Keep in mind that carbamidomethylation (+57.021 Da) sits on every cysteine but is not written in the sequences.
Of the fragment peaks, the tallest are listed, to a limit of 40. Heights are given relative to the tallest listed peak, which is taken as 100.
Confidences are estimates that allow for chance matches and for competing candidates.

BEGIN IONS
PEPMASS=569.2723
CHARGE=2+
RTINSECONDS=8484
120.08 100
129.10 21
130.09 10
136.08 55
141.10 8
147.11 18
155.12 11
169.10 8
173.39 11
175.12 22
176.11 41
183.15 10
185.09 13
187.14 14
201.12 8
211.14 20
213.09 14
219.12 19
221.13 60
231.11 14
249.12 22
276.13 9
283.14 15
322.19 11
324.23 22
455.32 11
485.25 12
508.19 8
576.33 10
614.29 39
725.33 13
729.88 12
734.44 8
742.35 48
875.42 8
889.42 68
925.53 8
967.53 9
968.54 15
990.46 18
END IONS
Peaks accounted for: [(175.12, "y(1)"), (322.19, "y(2)"), (485.25, "y(3)"), (614.29, "y(4)"), (742.35, "y(5)"), (889.42, "y(6)"), (990.46, "y(7)"), (249.12, "b(2)"), (725.33, "y(5)-17"), (231.11, "b(2)-18"), (221.13, "a(2)"), (276.13, "internal-FQ"), (120.08, "imm(F)"), (136.08, "imm(Y)")]
Leading candidate: FTFQEYFR, probability 99%
Modified residues: none
Chemical formula: C56H72N12O14
Calculated monoisotopic mass: 1136.5291 Da
Precursor mass error: +0.8 ppm
Explained intensity: 58%
Measured neutral mass: 1136.530 Da
Order taken from the database: none

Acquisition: Recorded for this sample: organism: human gut microbiota; material: fecal microbes (stool). Proteins were subjected to digestion with trypsin. Data were collected with HCD fragmentation on Orbitrap Fusion.